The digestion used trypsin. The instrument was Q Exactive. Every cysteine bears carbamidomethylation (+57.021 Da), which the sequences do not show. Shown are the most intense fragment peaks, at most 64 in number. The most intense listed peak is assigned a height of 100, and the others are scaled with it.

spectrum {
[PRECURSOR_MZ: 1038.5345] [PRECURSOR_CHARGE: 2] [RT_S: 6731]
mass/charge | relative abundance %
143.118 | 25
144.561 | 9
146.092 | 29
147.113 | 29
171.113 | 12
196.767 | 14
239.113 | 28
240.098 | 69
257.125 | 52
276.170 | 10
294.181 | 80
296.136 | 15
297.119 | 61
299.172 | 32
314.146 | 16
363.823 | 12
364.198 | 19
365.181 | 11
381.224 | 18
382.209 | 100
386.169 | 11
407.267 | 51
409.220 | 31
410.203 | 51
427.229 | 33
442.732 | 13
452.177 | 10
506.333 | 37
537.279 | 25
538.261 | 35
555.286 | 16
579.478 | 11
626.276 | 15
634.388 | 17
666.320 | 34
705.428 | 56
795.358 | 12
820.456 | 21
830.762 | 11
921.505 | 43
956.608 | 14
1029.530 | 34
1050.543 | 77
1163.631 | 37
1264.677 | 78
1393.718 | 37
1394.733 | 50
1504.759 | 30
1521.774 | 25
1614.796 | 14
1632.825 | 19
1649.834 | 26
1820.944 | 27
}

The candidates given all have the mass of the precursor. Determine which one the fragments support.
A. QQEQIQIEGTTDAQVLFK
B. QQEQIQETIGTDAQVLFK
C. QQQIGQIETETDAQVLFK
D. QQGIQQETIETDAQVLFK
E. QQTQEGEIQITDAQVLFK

D

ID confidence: firm
Explained peaks:
143.118	int. GI-CO
147.113	y(1)
171.113	int. GI
239.113	b(2)-H2O
240.098	b(2)-NH3
257.125	b(2)
276.170	y(2)-H2O
294.181	y(2)
296.136	b(3)-H2O
297.119	b(3)-NH3
299.172	int. QGI
314.146	b(3)
386.169	int. QQE
407.267	y(3)
409.220	b(4)-H2O
410.203	b(4)-NH3
427.229	b(4)
506.333	y(4)
537.279	b(5)-H2O
538.261	b(5)-NH3
555.286	b(5)
634.388	y(5)
666.320	b(6)-NH3
705.428	y(6)
795.358	b(7)-NH3
820.456	y(7)
921.505	y(8)
1029.530	prec-H2O(2+)
1050.543	y(9)
1163.631	y(10)
1264.677	y(11)
1393.718	y(12)
1394.733	y(12) M+1
1504.759	y(13)-NH3
1521.774	y(13)
1649.834	y(14)